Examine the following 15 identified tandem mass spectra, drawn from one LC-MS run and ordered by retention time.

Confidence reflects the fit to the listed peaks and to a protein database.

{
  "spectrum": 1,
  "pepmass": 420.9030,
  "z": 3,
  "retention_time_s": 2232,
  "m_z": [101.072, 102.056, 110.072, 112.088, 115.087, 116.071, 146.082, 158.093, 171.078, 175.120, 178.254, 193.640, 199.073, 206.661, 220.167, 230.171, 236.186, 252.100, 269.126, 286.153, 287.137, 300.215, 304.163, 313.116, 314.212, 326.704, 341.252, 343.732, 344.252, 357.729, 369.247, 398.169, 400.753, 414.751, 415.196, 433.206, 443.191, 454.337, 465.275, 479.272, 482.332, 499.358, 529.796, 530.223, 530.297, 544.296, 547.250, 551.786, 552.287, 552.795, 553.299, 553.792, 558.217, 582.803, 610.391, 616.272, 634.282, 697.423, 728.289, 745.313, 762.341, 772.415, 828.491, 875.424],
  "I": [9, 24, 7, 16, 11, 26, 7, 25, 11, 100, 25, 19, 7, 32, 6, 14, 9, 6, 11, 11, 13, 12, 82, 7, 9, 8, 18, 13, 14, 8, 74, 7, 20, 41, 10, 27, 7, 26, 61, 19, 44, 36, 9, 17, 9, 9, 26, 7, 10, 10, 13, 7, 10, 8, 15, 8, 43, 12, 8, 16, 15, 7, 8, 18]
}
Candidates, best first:
  [+229.1629]-RLQSNEER - secure
Formula: C48[13C]4H90N17[15N]O18 | Calculated monoisotopic mass: 1259.6785 Da | Error: +6.9 ppm | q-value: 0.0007
Fragment assignments:
y1: 175.120
y2: 304.163
y3: 433.206
y4: 547.250
y5: 634.282
y6: 762.341
y7: 875.424
b1(2+): 193.640
b2: 499.358
b3(2+): 314.212
b4(2+): 357.729
b5: 828.491
b5(2+): 414.751
b6(2+): 479.272
y1-NH3: 158.093
y2-H2O: 286.153
y2-NH3: 287.137
y3-H2O: 415.196
y4-NH3: 530.223
y5-H2O: 616.272
y6-NH3: 745.313
b2-NH3: 482.332
b3-NH3: 610.391
b4-NH3: 697.423
imm. Q: 101.072
imm. E: 102.056
imm. R-NH3: 112.088
intact tag: 230.171

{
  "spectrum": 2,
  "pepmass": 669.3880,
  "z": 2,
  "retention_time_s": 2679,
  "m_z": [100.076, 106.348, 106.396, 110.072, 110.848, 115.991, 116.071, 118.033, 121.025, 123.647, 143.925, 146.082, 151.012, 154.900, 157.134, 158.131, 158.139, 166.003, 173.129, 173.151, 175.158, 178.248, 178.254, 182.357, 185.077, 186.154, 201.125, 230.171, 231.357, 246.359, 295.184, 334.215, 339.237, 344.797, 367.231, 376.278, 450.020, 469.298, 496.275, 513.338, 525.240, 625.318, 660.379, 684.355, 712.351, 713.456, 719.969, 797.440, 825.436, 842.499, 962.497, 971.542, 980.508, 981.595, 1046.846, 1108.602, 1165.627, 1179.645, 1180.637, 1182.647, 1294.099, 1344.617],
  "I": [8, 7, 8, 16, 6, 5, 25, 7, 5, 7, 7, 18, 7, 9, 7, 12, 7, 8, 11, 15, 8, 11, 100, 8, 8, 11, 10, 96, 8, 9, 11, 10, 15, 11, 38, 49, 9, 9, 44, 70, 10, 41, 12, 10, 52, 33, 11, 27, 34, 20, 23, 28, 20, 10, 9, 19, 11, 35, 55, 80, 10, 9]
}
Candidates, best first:
  [+229.1629]-HEESIHK[+229.1629] - secure
Formula: C53[13C]8H98N14[15N]2O17 | Calculated monoisotopic mass: 1336.7505 Da | Error: +8.2 ppm | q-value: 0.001
Fragment assignments:
y1: 376.278
y2: 513.338
y4: 713.456
y5: 842.499
y6: 971.542
b1: 367.231
b2: 496.275
b3: 625.318
b4: 712.351
b5: 825.436
b6: 962.497
a1: 339.237
a4: 684.355
a5: 797.440
prec-H2O(2+): 660.379
imm. H: 110.072
intact tag: 230.171

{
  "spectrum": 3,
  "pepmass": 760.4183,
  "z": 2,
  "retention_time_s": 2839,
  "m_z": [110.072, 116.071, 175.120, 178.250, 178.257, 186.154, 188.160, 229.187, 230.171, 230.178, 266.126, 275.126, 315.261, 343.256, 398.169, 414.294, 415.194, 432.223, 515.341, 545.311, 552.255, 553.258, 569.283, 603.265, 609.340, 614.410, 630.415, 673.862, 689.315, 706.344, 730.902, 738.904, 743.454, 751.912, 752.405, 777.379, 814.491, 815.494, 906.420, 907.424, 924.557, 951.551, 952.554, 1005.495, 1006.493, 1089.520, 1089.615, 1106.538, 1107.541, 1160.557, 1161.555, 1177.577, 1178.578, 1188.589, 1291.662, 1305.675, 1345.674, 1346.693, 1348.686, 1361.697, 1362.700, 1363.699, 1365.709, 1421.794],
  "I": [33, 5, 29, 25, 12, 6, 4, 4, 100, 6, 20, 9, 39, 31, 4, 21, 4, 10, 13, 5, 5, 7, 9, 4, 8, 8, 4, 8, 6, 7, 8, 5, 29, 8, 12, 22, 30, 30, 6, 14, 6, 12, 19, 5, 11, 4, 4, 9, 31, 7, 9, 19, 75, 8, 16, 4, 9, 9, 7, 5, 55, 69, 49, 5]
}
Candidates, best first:
  [+229.1629]-IATVEAHHQER - secure
Formula: C62[13C]4H107N20[15N]O20 | Calculated monoisotopic mass: 1518.8106 Da | Error: +7.5 ppm | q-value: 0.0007
Fragment assignments:
y1: 175.120
y3: 432.223
y4: 569.283
y5: 706.344
y6: 777.379
y7: 906.420
y8: 1005.495
y9: 1106.538
y10: 1177.577
b1: 343.256
b2: 414.294
b3: 515.341
b4: 614.410
b5: 743.454
b6: 814.491
b7: 951.551
y3-NH3: 415.194
y4-NH3: 552.255
y5-NH3: 689.315
y9-NH3: 1089.520
y10-NH3: 1160.557
a1: 315.261
imm. H: 110.072
intact tag: 230.171
b6+i: 815.494
y10-NH3+i: 1161.555

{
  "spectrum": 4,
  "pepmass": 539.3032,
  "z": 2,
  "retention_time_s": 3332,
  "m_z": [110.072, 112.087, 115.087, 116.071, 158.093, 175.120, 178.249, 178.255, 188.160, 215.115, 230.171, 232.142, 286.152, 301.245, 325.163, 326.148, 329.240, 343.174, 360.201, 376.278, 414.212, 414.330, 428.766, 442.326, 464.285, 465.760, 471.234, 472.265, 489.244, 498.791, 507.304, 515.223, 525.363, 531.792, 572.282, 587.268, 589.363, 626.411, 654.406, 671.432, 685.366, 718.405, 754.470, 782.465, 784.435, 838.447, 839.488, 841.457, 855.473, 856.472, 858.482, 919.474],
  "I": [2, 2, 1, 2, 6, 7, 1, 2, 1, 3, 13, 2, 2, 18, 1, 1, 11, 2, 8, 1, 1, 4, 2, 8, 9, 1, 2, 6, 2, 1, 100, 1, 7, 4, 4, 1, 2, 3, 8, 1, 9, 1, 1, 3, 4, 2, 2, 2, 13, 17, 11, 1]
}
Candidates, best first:
  [+229.1629]-VLM[+15.9949]EQGR - secure
Formula: C42[13C]4H81N12[15N]O14S | Calculated monoisotopic mass: 1076.5851 Da | Error: +6.2 ppm | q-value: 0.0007
Fragment assignments:
y1: 175.120
y2: 232.142
y3: 360.201
y4: 489.244
b1: 329.240
b2: 442.326
b3: 589.363
b4: 718.405
y1-NH3: 158.093
y2-NH3: 215.115
y3-NH3: 343.174
y4-H2O: 471.234
y5-CH4SO: 572.282
y6-CH4SO: 685.366
b3-CH4SO: 525.363
b4-CH4SO: 654.406
b5-CH4SO: 782.465
b6-CH4SO: 839.488
a1: 301.245
a2: 414.330
prec-CH4SO(2+): 507.304
imm. R-NH3: 112.087
intact tag: 230.171

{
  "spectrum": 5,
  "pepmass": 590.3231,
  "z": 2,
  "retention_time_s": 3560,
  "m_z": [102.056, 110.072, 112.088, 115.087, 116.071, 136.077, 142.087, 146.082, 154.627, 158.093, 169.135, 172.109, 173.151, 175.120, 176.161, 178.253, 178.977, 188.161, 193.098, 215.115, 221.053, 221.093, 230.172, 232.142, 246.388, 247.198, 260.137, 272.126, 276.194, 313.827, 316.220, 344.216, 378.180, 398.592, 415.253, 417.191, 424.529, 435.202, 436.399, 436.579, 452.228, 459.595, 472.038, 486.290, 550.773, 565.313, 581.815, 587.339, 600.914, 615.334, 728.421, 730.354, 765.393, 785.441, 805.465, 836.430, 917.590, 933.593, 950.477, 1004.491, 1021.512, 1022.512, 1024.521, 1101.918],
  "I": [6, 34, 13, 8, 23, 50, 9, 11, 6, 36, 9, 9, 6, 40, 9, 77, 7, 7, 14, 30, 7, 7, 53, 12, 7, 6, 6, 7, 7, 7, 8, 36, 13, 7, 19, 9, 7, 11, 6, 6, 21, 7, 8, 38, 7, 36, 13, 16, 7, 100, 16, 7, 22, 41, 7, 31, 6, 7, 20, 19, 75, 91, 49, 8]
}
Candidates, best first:
  [+229.1629]-NAAEIGYGR - secure
Formula: C48[13C]4H83N14[15N]O16 | Calculated monoisotopic mass: 1178.6247 Da | Error: +5.9 ppm | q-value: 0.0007
Fragment assignments:
y1: 175.120
y2: 232.142
y4: 452.228
y5: 565.313
y7: 765.393
y8: 836.430
b1: 344.216
b2: 415.253
b3: 486.290
b4: 615.334
b5: 728.421
b6: 785.441
y1-NH3: 158.093
y2-NH3: 215.115
y3-NH3: 378.180
y4-NH3: 435.202
a1: 316.220
a4: 587.339
prec-NH3(2+): 581.815
GY-CO internal: 193.098
GY internal: 221.093
AAE internal: 272.126
imm. E: 102.056
imm. R-NH3: 112.088
imm. Y: 136.077
intact tag: 230.172

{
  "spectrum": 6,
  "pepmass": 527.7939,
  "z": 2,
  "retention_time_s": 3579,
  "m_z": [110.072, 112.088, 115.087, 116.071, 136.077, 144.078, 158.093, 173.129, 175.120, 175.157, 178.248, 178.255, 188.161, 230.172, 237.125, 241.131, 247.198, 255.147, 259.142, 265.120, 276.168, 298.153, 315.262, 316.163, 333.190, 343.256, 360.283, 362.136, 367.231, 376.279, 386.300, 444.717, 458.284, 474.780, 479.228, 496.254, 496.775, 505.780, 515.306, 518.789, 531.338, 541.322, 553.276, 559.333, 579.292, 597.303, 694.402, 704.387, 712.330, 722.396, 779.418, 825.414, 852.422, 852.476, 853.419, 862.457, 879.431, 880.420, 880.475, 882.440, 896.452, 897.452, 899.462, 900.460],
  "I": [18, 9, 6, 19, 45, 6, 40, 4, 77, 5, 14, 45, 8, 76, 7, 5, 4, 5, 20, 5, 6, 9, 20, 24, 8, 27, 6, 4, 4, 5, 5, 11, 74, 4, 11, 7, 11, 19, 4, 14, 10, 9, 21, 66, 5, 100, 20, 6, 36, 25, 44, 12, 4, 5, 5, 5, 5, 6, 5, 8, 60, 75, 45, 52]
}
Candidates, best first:
  [+229.1629]-IDTYGTR - secure
Formula: C43[13C]4H76N11[15N]O15 | Calculated monoisotopic mass: 1053.5658 Da | Error: +7.1 ppm | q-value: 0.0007
Fragment assignments:
y1: 175.120
y2: 276.168
y3: 333.190
y4: 496.254
y5: 597.303
y6: 712.330
b1: 343.256
b2: 458.284
b3: 559.333
b4: 722.396
b5: 779.418
b6: 880.475
y1-NH3: 158.093
y2-NH3: 259.142
y3-NH3: 316.163
y4-NH3: 479.228
y5-H2O: 579.292
b3-H2O: 541.322
b4-H2O: 704.387
b6-H2O: 862.457
a1: 315.262
a3: 531.338
a4: 694.402
a6: 852.476
prec-H2O(2+): 518.789
TY-CO internal: 237.125
TY internal: 265.120
imm. R-NH3: 112.088
imm. Y: 136.077
intact tag: 230.172

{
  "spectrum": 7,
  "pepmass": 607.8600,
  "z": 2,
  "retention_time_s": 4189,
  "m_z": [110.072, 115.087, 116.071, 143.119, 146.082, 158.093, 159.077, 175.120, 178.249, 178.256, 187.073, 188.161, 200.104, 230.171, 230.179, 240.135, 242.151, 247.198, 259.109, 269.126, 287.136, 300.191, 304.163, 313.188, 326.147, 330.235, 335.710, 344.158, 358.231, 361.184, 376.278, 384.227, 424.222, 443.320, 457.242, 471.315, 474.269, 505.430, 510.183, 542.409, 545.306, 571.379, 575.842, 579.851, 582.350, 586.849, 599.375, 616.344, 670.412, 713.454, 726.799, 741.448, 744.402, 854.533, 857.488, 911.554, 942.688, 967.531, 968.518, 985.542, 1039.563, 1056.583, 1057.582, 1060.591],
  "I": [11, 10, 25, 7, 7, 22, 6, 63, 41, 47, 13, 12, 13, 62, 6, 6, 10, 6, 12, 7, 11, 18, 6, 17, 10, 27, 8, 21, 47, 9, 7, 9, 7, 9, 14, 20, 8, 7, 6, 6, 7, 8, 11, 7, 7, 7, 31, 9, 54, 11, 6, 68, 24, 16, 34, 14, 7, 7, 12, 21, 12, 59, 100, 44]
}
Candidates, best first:
  [+229.1629]-QLQAALGER - secure
Formula: C49[13C]4H92N15[15N]O16 | Calculated monoisotopic mass: 1213.6982 Da | Error: +6.0 ppm | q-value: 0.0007
Fragment assignments:
y1: 175.120
y2: 304.163
y3: 361.184
y4: 474.269
y5: 545.306
y6: 616.344
y7: 744.402
y8: 857.488
b1: 358.231
b2: 471.315
b3: 599.375
b4: 670.412
b5: 741.448
b6: 854.533
b7: 911.554
y1-NH3: 158.093
y2-NH3: 287.136
y3-NH3: 344.158
y4-NH3: 457.242
b3-NH3: 582.350
a1: 330.235
a2: 443.320
a3: 571.379
a5: 713.454
GE-CO internal: 159.077
GE internal: 187.073
QA internal: 200.104
LQ internal: 242.151
LQA internal: 313.188
LQAA internal: 384.227
intact tag: 230.171

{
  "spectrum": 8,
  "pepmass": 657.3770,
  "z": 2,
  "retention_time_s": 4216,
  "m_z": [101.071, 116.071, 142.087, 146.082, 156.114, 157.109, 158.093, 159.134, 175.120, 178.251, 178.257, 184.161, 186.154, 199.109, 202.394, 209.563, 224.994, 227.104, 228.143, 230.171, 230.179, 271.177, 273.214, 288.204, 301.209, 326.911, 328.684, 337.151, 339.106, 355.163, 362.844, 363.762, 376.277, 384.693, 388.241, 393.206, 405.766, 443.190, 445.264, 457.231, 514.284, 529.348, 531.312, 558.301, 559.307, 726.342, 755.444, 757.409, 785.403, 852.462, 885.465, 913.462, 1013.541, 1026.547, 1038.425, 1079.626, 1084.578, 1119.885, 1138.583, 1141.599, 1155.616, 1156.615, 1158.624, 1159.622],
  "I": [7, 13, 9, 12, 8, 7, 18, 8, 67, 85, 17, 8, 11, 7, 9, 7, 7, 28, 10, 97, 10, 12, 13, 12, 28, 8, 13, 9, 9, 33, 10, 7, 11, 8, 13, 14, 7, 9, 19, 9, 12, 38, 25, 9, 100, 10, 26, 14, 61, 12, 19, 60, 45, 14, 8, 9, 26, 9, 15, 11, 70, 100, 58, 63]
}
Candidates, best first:
  [+229.1629]-ASGNPEQILR - secure
Formula: C53[13C]4H97N16[15N]O18 | Calculated monoisotopic mass: 1312.7302 Da | Error: +7.0 ppm | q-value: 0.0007
Fragment assignments:
y1: 175.120
y2: 288.204
y4: 529.348
y6: 755.444
y9: 1013.541
b1: 301.209
b2: 388.241
b3: 445.264
b4: 559.307
b6: 785.403
b7: 913.462
b8: 1026.547
y1-H2O: 157.109
y1-NH3: 158.093
y2-NH3: 271.177
y7-NH3: 852.462
a1: 273.214
a4: 531.312
a6: 757.409
a7: 885.465
PEQ-H2O internal: 337.151
PEQ internal: 355.163
imm. Q: 101.071
intact tag: 230.171

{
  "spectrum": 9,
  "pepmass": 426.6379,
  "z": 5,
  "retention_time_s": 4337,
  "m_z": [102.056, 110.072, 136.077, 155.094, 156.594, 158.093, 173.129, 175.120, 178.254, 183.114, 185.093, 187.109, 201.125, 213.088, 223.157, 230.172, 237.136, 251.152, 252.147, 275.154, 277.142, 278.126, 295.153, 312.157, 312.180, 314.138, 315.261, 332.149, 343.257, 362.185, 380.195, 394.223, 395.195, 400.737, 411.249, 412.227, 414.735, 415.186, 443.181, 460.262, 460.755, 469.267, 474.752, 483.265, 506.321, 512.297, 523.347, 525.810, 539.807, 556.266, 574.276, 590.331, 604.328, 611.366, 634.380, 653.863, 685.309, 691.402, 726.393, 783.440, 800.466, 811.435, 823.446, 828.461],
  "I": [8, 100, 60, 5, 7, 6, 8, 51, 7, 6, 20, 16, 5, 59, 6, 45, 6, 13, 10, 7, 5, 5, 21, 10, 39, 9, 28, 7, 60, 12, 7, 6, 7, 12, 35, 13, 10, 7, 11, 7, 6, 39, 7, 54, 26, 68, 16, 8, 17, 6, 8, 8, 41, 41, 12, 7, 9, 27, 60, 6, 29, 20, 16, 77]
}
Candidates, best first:
  [+229.1629]-IYQGHHLEVPDVTVHR - secure
Formula: C93[13C]4H150N27[15N]O26 | Calculated monoisotopic mass: 2128.1381 Da | Error: +7.1 ppm | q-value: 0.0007
Fragment assignments:
y1: 175.120
y2: 312.180
y2(2+): 156.594
y3: 411.249
y4: 512.297
y5: 611.366
y6: 726.393
y7: 823.446
y7(2+): 412.227
y7(3+): 275.154
b1: 343.257
b2: 506.321
b3: 634.380
b4: 691.402
b5: 828.461
b5(2+): 414.735
b6(2+): 483.265
b7(2+): 539.807
b8(2+): 604.328
b9(2+): 653.863
y1-NH3: 158.093
y2-NH3: 295.153
y3-NH3: 394.223
b5-NH3: 811.435
b6-NH3(2+): 474.752
a1: 315.261
a5: 800.466
VT-CO internal: 173.129
VT-H2O internal: 183.114
PD-CO internal: 185.093
VT internal: 201.125
PD internal: 213.088
HL-CO internal: 223.157
VH internal: 237.136
HL internal: 251.152
VPD internal: 312.157
GHH internal: 332.149
HLE-H2O internal: 362.185
HLE internal: 380.195
imm. E: 102.056
imm. H: 110.072
imm. Y: 136.077
intact tag: 230.172

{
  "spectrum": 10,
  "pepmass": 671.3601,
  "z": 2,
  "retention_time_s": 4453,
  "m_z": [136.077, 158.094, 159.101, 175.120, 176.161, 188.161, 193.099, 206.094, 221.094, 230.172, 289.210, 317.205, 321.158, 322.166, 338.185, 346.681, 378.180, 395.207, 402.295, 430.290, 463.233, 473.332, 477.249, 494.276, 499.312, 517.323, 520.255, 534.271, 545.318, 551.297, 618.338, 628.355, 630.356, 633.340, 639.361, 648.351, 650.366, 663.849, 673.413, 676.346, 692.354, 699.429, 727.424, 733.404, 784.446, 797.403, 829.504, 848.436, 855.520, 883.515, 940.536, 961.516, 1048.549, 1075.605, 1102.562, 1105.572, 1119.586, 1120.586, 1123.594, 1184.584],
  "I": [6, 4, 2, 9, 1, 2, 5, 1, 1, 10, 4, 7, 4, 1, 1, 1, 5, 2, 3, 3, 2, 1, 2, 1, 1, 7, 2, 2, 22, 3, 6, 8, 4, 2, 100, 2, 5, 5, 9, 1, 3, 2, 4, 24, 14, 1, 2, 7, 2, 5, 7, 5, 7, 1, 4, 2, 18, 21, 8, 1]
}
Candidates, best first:
  [+229.1629]-SLDM[+15.9949]VGVGYR - secure
Formula: C55[13C]4H97N14[15N]O18S | Calculated monoisotopic mass: 1340.6961 Da | Error: +7.1 ppm | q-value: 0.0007
Fragment assignments:
y1: 175.120
y2: 338.185
y3: 395.207
y4: 494.276
y5: 551.297
y6: 650.366
y7: 797.403
b1: 317.205
b2: 430.290
b3: 545.318
b4: 692.354
y1-NH3: 158.094
y2-NH3: 321.158
y3-NH3: 378.180
y4-NH3: 477.249
y5-NH3: 534.271
y6-NH3: 633.340
y7-CH4SO: 733.404
y8-CH4SO: 848.436
y9-CH4SO: 961.516
b4-CH4SO: 628.355
b5-CH4SO: 727.424
b6-CH4SO: 784.446
b7-CH4SO: 883.515
b8-CH4SO: 940.536
a1: 289.210
a2: 402.295
a3: 517.323
prec-CH4SO(2+): 639.361
imm. Y: 136.077
intact tag: 230.172

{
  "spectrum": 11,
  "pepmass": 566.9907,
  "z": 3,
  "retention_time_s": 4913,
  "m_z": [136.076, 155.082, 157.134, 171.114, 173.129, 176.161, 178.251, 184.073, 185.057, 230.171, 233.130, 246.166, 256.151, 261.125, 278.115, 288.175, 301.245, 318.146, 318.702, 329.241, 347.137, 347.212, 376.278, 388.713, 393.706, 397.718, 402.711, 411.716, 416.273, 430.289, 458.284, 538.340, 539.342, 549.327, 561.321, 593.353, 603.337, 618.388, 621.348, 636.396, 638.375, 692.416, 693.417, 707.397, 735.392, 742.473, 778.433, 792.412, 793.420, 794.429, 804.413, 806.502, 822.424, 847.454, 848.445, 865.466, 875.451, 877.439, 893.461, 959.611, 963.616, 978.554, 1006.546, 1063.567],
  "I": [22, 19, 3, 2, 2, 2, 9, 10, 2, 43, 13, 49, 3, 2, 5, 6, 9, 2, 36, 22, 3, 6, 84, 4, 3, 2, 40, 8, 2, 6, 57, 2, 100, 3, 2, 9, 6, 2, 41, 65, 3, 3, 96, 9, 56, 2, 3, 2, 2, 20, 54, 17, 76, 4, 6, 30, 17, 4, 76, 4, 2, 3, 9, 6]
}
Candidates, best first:
  [+229.1629]-VEYNSAIGPYK[+229.1629] - secure
Formula: C73[13C]8H125N15[15N]2O22 | Calculated monoisotopic mass: 1697.9394 Da | Error: +6.4 ppm | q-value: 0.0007
Fragment assignments:
y1: 376.278
y2: 539.342
y3: 636.396
y3(2+): 318.702
y4: 693.417
y4(2+): 347.212
y5: 806.502
b1: 329.241
b2: 458.284
b3: 621.348
b4: 735.392
b5: 822.424
b6: 893.461
b7: 1006.546
b8: 1063.567
y3-H2O: 618.388
b3-H2O: 603.337
b5-H2O: 804.413
b6-H2O: 875.451
a1: 301.245
a2: 430.289
a3: 593.353
a4: 707.397
a5: 794.429
a6: 865.466
a7: 978.554
prec-NH3(3+): 561.321
GP internal: 155.082
IG internal: 171.114
PY-CO internal: 233.130
PY internal: 261.125
YN internal: 278.115
GPY internal: 318.146
imm. Y: 136.076
intact tag: 230.171

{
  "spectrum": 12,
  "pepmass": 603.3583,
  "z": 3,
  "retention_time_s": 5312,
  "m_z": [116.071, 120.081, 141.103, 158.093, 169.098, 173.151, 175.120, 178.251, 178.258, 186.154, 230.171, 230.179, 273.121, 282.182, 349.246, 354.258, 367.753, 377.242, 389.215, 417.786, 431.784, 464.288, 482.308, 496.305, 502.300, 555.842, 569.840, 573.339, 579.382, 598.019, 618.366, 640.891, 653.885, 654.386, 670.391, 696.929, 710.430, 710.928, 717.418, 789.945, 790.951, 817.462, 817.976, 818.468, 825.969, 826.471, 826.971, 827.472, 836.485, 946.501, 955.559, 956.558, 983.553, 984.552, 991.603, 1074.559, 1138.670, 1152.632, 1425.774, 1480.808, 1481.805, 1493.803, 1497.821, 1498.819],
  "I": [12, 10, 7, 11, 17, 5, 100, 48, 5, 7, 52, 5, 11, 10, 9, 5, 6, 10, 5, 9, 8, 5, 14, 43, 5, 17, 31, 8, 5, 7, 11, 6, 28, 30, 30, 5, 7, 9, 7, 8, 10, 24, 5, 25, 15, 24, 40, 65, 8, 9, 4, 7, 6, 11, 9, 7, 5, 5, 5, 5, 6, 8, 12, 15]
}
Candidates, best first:
  [+229.1629]-FK[+229.1629]QEFPAIVDR - secure
Formula: C79[13C]8H136N18[15N]2O21 | Calculated monoisotopic mass: 1807.0398 Da | Error: +7.3 ppm | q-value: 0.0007
Fragment assignments:
y1: 175.120
y3: 389.215
y4: 502.300
y5: 573.339
y6: 670.391
y7: 817.462
y8: 946.501
y9: 1074.559
b1: 377.242
b2(2+): 367.753
b3(2+): 431.784
b4: 991.603
b4(2+): 496.305
b5: 1138.670
b5(2+): 569.840
b6(2+): 618.366
b7(2+): 653.885
b8(2+): 710.430
y1-NH3: 158.093
y2-NH3: 273.121
a1: 349.246
PA-CO internal: 141.103
PA internal: 169.098
PAI internal: 282.182
imm. F: 120.081
intact tag: 230.171
b7(2+)+i: 654.386
b8(2+)+i: 710.928
y7+i: 818.468

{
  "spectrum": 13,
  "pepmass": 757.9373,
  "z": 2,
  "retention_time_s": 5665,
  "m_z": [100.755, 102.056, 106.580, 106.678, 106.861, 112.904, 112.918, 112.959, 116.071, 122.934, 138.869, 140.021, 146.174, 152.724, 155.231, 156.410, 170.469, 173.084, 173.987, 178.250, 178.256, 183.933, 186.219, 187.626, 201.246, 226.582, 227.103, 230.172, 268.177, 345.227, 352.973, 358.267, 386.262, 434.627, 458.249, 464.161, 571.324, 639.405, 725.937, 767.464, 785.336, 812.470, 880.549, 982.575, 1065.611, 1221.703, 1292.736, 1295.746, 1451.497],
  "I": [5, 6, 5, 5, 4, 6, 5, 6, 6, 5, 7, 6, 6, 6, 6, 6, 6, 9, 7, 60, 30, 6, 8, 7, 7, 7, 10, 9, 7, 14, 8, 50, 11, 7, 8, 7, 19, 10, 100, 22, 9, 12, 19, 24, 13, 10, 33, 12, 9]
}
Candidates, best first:
  [+229.1629]-GVM[+15.9949]GLQIPEIGR - probable
Formula: C63[13C]4H116N17[15N]O19S | Calculated monoisotopic mass: 1513.8489 Da | Error: +7.3 ppm | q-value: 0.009
Fragment assignments:
y3: 345.227
y5: 571.324
y7: 812.470
y9: 982.575
b2: 386.262
y10-CH4SO: 1065.611
b5-CH4SO: 639.405
b6-CH4SO: 767.464
b7-CH4SO: 880.549
a2: 358.267
prec-CH4SO(2+): 725.937
imm. E: 102.056
intact tag: 230.172

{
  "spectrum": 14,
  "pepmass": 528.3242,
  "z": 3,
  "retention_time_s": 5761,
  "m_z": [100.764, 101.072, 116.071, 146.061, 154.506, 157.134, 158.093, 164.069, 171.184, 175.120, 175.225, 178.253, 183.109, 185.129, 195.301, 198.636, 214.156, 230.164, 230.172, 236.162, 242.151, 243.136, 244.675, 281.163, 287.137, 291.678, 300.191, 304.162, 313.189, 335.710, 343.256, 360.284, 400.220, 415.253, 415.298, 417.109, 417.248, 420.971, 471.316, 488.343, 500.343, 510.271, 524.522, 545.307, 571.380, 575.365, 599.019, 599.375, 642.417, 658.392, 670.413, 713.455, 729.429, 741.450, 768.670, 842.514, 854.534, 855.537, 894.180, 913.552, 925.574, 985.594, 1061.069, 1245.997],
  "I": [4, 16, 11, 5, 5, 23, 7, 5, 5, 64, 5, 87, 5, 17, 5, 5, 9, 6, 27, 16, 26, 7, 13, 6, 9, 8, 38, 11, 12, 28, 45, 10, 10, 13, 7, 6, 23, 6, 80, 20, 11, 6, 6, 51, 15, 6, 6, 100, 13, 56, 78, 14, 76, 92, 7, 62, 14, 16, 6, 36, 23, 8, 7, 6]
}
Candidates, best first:
  [+229.1629]-LQQAALAIQLER - secure
Formula: C67[13C]4H124N19[15N]O20 | Calculated monoisotopic mass: 1581.9405 Da | Error: +6.5 ppm | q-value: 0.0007
Fragment assignments:
y1: 175.120
y2: 304.162
y3: 417.248
y4: 545.307
y5: 658.392
y6: 729.429
y7: 842.514
y8: 913.552
b1: 343.256
b2: 471.316
b3: 599.375
b4: 670.413
b5: 741.450
b6: 854.534
b7: 925.574
y1-NH3: 158.093
y2-NH3: 287.137
y3-NH3: 400.220
a3: 571.380
a4: 642.417
a5: 713.455
AL-CO internal: 157.134
AL internal: 185.129
IQ-CO internal: 214.156
IQ internal: 242.151
LE internal: 243.136
AIQ internal: 313.189
imm. Q: 101.072
intact tag: 230.172

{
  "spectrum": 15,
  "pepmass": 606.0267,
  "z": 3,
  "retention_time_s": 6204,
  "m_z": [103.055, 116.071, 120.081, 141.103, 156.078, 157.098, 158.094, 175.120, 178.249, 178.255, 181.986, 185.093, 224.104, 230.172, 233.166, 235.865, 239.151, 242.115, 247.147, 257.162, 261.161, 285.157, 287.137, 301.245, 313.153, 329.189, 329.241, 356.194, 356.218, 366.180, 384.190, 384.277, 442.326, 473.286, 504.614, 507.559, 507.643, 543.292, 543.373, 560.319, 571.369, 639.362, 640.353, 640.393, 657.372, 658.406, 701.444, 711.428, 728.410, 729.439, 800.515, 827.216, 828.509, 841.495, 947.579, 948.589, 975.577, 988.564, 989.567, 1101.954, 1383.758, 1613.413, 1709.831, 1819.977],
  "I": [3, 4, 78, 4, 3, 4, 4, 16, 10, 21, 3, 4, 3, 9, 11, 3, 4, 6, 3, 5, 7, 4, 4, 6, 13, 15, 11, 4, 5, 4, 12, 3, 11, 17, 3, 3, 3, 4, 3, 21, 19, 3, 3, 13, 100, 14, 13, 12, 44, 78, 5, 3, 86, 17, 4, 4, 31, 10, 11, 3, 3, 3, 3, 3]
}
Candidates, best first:
  [+229.1629]-VLESAVFIAPSGAAVR - secure
Formula: C80[13C]4H139N20[15N]O23 | Calculated monoisotopic mass: 1815.0457 Da | Error: +6.9 ppm | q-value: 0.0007
Fragment assignments:
y1: 175.120
y5: 473.286
y6: 560.319
y7: 657.372
y7(2+): 329.189
y8: 728.410
y9: 841.495
y10: 988.564
b1: 329.241
b2: 442.326
b3: 571.369
b4: 658.406
b5: 729.439
b6: 828.509
b7: 975.577
y1-NH3: 158.094
y2-NH3: 257.162
y6-NH3: 543.292
y7-H2O: 639.362
y8-NH3(2+): 356.194
b4-H2O: 640.393
b5-H2O: 711.428
a1: 301.245
a3: 543.373
a5: 701.444
a6: 800.515
a7: 947.579
PS-CO internal: 157.098
PS internal: 185.093
PSG-H2O internal: 224.104
FI-CO internal: 233.166
PSG internal: 242.115
VF internal: 247.147
FI internal: 261.161
SGAA internal: 287.137
APSG internal: 313.153
PSGAA internal: 384.190
imm. F: 120.081
intact tag: 230.172
a7+i: 948.589
y10+i: 989.567

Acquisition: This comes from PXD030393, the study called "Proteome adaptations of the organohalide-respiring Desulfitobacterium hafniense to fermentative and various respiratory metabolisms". Sampled organism(s): Desulfitobacterium hafniense DCB-2. Recorded for this sample: strain: DCB-2; material: cells; extract: OFF-Gel peptide fraction; fraction: 08. Cleavage enzyme: trypsin. Fragmentation: HCD; instrument: Orbitrap Fusion Lumos.